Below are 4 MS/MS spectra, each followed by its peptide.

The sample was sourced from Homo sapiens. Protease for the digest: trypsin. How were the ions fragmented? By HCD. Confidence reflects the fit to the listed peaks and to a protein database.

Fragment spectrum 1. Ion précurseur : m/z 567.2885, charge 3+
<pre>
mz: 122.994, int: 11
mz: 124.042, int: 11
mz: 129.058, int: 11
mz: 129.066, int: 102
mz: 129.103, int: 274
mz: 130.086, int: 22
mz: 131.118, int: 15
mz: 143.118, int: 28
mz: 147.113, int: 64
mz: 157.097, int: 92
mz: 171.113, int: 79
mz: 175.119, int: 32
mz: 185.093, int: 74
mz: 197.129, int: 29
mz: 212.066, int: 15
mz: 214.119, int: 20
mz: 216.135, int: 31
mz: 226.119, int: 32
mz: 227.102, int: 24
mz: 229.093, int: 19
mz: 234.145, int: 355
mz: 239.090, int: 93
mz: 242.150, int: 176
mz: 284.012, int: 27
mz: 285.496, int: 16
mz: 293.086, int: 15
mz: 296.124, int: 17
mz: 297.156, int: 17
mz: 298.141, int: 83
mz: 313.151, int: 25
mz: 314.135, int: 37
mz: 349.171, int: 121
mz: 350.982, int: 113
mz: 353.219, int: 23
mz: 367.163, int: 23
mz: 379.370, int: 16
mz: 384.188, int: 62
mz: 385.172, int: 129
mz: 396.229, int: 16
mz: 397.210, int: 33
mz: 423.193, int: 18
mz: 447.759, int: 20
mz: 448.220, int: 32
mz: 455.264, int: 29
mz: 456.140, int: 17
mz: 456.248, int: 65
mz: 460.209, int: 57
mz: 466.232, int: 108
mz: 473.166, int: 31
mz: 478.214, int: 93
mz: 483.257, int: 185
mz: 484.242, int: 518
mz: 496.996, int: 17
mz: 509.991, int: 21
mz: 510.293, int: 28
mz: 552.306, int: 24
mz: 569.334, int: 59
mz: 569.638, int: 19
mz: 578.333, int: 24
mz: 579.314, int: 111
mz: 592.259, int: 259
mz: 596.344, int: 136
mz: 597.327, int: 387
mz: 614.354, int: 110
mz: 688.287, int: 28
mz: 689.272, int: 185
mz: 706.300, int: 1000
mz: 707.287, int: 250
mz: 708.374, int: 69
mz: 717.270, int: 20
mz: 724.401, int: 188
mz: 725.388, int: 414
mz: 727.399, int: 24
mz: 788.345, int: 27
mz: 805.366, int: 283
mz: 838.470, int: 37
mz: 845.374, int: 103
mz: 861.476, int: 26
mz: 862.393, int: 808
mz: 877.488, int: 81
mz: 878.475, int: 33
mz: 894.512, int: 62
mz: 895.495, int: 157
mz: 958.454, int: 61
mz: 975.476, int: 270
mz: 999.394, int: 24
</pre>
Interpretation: SPQ[Deamidated]AVLQLGVNNEDSK 85%; or SPQAVLQ[Deamidated]LGVNNEDSK 10%
Organism: Homo sapiens
Explained peaks (top candidate): 147.113: y1, 234.145: y2, 349.171: y3, 478.214: y4, 592.259: y5, 706.300: y6, 805.366: y7, 862.393: y8, 975.476: y9, 185.093: b2, 314.135: b3, 385.172: b4, 484.242: b5, 597.327: b6, 725.388: b7, 838.470: b8, 895.495: b9, 129.103: y1-H2O, 130.086: y1-NH3, 216.135: y2-H2O, 460.209: y4-H2O, 688.287: y6-H2O, 689.272: y6-NH3, 788.345: y7-NH3, 845.374: y8-NH3, 958.454: y9-NH3, 296.124: b3-H2O, 367.163: b4-H2O, 466.232: b5-H2O, 579.314: b6-H2O, 877.488: b9-H2O, 157.097: a2, 456.248: a5, 569.334: a6, 143.118: AV-CO internal, 171.113: AV internal, 214.119: VN internal, 227.102: PQ[Deamidated] internal, 229.093: NN internal, 242.150: LQ internal, 298.141: PQ[Deamidated]A internal, 397.210: PQ[Deamidated]AV internal, 473.166: NNED internal, 510.293: PQ[Deamidated]AVL internal

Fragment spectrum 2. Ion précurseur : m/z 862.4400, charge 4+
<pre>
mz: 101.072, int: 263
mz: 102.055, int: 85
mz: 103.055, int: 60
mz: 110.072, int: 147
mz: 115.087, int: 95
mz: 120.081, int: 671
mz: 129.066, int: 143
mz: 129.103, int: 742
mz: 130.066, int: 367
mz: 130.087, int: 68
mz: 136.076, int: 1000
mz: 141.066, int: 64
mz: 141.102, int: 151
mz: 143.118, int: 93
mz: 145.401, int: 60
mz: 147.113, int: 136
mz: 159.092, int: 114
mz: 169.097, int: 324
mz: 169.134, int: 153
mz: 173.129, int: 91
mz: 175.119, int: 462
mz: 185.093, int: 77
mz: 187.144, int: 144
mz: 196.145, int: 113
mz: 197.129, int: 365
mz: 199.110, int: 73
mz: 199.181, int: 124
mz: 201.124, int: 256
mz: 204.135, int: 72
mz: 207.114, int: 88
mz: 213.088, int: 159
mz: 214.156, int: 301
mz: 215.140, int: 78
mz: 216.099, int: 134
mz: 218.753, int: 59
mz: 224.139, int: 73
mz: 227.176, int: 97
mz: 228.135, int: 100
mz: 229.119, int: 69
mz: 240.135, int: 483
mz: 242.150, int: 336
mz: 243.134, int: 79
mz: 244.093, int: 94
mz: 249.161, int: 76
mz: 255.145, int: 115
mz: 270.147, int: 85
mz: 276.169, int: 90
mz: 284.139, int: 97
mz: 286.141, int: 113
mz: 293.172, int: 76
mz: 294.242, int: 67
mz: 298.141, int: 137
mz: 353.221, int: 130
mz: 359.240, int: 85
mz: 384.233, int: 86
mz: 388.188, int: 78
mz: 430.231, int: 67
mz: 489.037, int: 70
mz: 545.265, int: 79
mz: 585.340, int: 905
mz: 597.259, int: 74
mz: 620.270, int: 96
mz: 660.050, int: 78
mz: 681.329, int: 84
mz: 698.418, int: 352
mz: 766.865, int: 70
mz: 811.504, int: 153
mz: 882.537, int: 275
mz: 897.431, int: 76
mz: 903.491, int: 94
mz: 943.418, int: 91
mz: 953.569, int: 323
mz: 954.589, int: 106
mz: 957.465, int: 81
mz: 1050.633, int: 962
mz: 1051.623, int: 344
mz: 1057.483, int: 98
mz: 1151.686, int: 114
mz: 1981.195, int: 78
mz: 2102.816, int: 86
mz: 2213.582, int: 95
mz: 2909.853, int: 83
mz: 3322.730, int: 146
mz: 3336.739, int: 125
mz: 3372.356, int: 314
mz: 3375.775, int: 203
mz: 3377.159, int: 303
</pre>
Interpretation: QLYYAM[Oxidation]EHLGTSFKDPDPWTPAALIPEALR 90%
Organism: Homo sapiens
Explained peaks: 175.119: y1, 359.240: y3, 585.340: y5, 293.172: y5 2+, 698.418: y6, 811.504: y7, 882.537: y8, 953.569: y9, 1050.633: y10, 1151.686: y11, 242.150: b2, 224.139: b2-H2O, 388.188: b3-NH3, 101.072: a1, 214.156: a2, 141.102: PA-CO internal, 169.097: PA internal, 185.093: DP-CO internal, 199.110: TP internal, 199.181: LI-CO internal, 213.088: DP internal, 227.176: LI internal, 240.135: PAA internal, 270.147: TPA internal, 276.169: FK internal, 284.139: PW internal, 298.141: PEA internal, 353.221: PAAL internal, 102.055: Imm-E, 110.072: Imm-H, 120.081: Imm-F, 136.076: Imm-Y, 159.092: Imm-W

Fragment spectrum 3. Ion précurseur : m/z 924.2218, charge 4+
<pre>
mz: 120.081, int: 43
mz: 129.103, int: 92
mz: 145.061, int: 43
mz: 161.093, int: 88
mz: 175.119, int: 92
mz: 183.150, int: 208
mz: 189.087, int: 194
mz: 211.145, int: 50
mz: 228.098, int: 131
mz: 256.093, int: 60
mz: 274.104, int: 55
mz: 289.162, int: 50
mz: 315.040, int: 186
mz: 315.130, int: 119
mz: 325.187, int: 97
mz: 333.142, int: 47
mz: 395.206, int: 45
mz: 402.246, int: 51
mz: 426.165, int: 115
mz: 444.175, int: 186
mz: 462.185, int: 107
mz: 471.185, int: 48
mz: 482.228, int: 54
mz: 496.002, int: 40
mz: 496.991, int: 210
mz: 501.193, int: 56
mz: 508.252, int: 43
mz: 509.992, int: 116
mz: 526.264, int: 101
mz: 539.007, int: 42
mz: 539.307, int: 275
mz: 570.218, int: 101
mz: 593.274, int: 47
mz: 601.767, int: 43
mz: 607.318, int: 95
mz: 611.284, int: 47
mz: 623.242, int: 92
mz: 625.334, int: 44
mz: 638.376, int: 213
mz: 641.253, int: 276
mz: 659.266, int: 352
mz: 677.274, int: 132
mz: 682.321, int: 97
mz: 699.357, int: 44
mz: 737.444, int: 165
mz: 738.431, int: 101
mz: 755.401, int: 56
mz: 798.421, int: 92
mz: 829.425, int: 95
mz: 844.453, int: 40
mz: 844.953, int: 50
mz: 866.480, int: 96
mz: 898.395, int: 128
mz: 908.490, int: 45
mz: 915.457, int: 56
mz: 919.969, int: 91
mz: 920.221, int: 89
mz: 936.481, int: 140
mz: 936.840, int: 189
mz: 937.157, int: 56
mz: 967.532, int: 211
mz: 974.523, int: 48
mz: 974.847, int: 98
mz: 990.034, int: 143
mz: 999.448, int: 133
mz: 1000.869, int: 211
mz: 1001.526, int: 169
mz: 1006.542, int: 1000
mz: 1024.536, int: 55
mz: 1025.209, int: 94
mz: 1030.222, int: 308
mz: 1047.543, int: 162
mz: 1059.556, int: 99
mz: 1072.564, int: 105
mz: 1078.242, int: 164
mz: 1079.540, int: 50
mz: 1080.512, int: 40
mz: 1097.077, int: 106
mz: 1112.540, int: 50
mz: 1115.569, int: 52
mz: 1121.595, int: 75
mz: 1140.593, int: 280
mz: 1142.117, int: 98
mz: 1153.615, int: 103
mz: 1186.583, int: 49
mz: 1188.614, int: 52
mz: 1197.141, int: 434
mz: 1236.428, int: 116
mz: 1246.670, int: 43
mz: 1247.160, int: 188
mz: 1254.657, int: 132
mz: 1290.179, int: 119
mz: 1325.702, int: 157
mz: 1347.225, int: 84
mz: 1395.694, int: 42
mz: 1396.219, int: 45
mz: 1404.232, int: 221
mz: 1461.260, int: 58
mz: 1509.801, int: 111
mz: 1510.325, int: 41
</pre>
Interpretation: TSGSEGSAPINNSVISVDYKSFKATWTEVVHINR 99%
Organism: Homo sapiens
Explained peaks: 175.119: y1, 289.162: y2, 402.246: y3, 539.307: y4, 638.376: y5, 737.444: y6, 866.480: y7, 967.532: y8, 1153.615: y9, 1254.657: y10, 1325.702: y11, 844.453: y14 2+, 908.490: y15 2+, 990.034: y16 2+, 1047.543: y17 2+, 1097.077: y18 2+, 1140.593: y19 2+, 1197.141: y20 2+, 798.421: y20 3+, 1246.670: y21 2+, 1290.179: y22 2+, 1347.225: y23 2+, 1404.232: y24 2+, 936.481: y24 3+, 1006.542: y26 3+, 1030.222: y27 3+, 1078.242: y29 3+, 189.087: b2, 333.142: b4, 462.185: b5, 677.274: b8, 1188.614: y20-NH3 2+, 1395.694: y24-NH3 2+, 228.098: b3-H2O, 315.130: b4-H2O, 444.175: b5-H2O, 501.193: b6-H2O, 659.266: b8-H2O, 1112.540: b22-NH3 2+, 161.093: a2, 919.969: prec-NH3 4+, 145.061: SG internal, 183.150: PI-CO internal, 211.145: PI internal, 256.093: GSE-H2O internal, 274.104: GSE internal, 325.187: PIN internal, 526.264: YKSF internal, 625.334: PINNSV internal, 120.081: Imm-F, 844.953: y14 2+ isotope, 920.221: prec-NH3 4+ isotope

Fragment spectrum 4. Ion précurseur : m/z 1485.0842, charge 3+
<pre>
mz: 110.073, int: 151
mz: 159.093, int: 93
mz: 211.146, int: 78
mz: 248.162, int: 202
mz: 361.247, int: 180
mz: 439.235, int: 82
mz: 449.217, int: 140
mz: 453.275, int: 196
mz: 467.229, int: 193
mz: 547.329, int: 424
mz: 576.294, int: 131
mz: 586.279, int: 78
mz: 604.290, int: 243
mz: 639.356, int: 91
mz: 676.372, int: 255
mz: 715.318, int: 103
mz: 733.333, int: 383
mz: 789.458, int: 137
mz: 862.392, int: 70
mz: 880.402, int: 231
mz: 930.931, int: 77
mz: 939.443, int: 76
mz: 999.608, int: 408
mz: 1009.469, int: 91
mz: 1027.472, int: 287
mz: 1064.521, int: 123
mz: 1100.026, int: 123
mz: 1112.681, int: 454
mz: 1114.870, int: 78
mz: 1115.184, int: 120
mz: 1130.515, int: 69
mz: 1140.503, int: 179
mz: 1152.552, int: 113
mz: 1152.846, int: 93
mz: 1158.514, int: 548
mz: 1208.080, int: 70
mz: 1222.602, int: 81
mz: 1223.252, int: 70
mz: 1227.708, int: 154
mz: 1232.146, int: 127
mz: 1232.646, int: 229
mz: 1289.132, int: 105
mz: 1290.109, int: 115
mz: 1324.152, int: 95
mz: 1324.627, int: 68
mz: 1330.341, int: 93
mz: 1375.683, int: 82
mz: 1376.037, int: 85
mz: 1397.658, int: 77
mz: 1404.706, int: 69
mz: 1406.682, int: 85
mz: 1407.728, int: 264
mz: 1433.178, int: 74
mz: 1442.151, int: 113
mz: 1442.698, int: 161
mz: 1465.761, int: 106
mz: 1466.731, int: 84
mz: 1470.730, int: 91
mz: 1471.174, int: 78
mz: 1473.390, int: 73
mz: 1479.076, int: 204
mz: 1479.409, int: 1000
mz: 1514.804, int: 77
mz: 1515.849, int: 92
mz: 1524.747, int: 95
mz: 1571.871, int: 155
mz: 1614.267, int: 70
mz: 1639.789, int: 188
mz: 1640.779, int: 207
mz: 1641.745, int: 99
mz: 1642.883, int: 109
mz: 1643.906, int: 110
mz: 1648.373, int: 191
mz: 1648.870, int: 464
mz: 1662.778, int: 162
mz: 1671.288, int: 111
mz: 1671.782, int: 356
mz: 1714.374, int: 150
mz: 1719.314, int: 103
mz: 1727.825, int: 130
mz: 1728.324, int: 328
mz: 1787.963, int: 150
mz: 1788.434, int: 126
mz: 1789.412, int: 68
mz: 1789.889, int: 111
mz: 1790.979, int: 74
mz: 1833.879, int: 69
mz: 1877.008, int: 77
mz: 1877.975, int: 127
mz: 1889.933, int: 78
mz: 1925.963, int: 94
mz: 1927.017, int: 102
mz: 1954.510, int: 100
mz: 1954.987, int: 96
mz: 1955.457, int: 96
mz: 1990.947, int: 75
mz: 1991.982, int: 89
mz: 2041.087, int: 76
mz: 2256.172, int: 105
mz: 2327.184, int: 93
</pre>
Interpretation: ELSHHEFFMPGLVDTHIHASQYSFAGSSIDLPLLEWLTK 99%
Organism: Homo sapiens
Explained peaks: 248.162: y2, 361.247: y3, 547.329: y4, 676.372: y5, 789.458: y6, 999.608: y8, 1112.681: y9, 1227.708: y10, 1571.871: y14, 1877.008: y17, 1232.146: y22 2+, 1407.728: y25 2+, 1514.804: y27 2+, 1648.373: y30 2+, 467.229: b4, 604.290: b5, 733.333: b6, 880.402: b7, 1027.472: b8, 1158.514: b9, 1524.747: b13, 1639.789: b14, 939.443: b16 2+, 1990.947: b17, 1064.521: b18 2+, 1100.026: b19 2+, 1289.132: b22 2+, 1671.288: b30 2+, 1727.825: b31 2+, 449.217: b4-H2O, 586.279: b5-H2O, 715.318: b6-H2O, 862.392: b7-H2O, 1009.469: b8-H2O, 1140.503: b9-H2O, 1397.658: b24-NH3 2+, 1433.178: b25-NH3 2+, 1662.778: b30-NH3 2+, 1719.314: b31-NH3 2+, 439.235: a4, 576.294: a5, 1130.515: a9, 1479.076: prec-H2O 3+, 1479.409: prec-NH3 3+, 211.146: LP internal, 453.275: PLLE internal, 639.356: PLLEW internal, 110.073: Imm-H, 159.093: Imm-W, 1232.646: y22 2+ isotope, 1640.779: b14 isotope, 1648.870: y30 2+ isotope, 1671.782: b30 2+ isotope, 1728.324: b31 2+ isotope